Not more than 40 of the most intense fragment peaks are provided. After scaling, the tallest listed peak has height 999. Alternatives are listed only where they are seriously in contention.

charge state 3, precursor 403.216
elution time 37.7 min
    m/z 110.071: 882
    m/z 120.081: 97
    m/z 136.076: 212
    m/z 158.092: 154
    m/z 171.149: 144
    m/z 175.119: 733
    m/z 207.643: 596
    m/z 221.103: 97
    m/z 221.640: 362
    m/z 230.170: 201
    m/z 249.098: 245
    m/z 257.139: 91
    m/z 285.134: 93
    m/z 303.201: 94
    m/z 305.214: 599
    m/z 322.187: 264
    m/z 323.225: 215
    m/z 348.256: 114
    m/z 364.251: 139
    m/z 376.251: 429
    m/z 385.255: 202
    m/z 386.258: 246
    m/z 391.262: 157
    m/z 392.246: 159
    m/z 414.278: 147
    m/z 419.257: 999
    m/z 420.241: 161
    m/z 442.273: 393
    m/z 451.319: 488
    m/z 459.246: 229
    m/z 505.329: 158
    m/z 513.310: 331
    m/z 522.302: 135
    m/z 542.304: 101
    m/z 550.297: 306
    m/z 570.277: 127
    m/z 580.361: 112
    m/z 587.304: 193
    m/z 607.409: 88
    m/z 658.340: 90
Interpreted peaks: 175.119 is y1 +R, 322.187 is y2 +F, 459.246 is y3 +H, 587.304 is y4 +Q, 658.340 is y5 +A, 419.257 is b1 +[+304.2071]-N, 550.297 is b2 +M, 158.092 is y1-NH3, 570.277 is y4-NH3, 391.262 is a1, 522.302 is a2, 257.139 is int. HF-CO, 285.134 is int. HF, 110.071 is immonium H, 120.081 is immonium F, 305.214 is tag ion
What it could be:
#1 [+304.2071]-NMAQHFR (firm, 99%)
Modifications: a TMTpro tag on the N-terminus
Calculated mass: 1206.6253 Da
Intensity explained: 49%
Cleavages seen: 6 of 6
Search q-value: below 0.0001
Organism: Mus musculus
Observed mass: 1206.626 Da
Order not shown by the fragments: none

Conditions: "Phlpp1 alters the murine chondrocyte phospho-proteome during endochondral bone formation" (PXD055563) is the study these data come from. This one is from Mus musculus. Conditions of this sample: material: chondrocytes; extract: total protein (unenriched); fraction: 05. The proteins underwent trypsin digestion. Instrument for these spectra: Orbitrap Fusion Lumos.